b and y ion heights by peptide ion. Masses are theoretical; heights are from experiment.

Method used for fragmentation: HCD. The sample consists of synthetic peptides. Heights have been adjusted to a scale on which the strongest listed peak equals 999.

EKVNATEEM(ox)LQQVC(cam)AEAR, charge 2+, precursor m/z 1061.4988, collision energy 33
BEGIN PEAKS
175.119;198 y1
246.156;706 y2
258.145;140 b2
357.213;616 b3
375.199;156 y3
606.266;999 y5
705.335;564 y6
833.393;616 y7
961.452;656 y8
1074.536;487 y9
1221.571;238 y10
END PEAKS

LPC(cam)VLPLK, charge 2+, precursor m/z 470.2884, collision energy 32
BEGIN PEAKS
147.113;168 y1
211.144;84 b2
260.197;33 y2
357.250;358 y3
365.220;26 y6^2
371.175;70 b3
413.746;999 y7^2
470.243;235 b4
470.334;87 y4
569.402;106 y5
583.327;74 b5
680.380;62 b6
729.433;253 y6
793.464;9 b7
826.486;122 y7
END PEAKS

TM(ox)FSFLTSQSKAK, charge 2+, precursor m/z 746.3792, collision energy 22
BEGIN PEAKS
147.113;377 y1
218.150;211 y2
249.090;657 b2
396.159;400 b3
483.191;227 b4
622.338;550 y11^2
648.367;385 y6
749.415;669 y7
862.499;640 y8
1009.568;462 y9
1096.600;539 y10
1243.668;999 y11
1345.646;236 b12
END PEAKS

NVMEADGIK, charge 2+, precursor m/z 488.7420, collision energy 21
BEGIN PEAKS
147.113;13 y1
214.119;339 b2
260.197;1 y2
317.218;24 y3
345.159;40 b3
382.186;28 y7^2
431.721;34 y8^2
474.202;11 b4
503.282;49 y5
545.239;2 b5
632.325;155 y6
660.266;3 b6
717.287;2 b7
763.365;999 y7
830.371;4 b8
862.434;13 y8
END PEAKS

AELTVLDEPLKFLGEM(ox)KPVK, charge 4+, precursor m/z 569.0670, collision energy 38
BEGIN PEAKS
147.113;314 y1
201.087;999 b2
246.181;45 y2
314.171;114 b3
343.234;510 y3
415.219;77 b4
468.276;128 y12^3
471.329;130 y4
596.842;138 y10^2
618.364;125 y5
653.384;69 y11^2
701.910;559 y12^2
766.431;160 y13^2
804.428;447 y7
823.945;353 y14^2
880.487;513 y15^2
917.512;176 y8
930.021;173 y16^2
980.545;66 y17^2
1064.581;381 y9
1192.676;91 y10
END PEAKS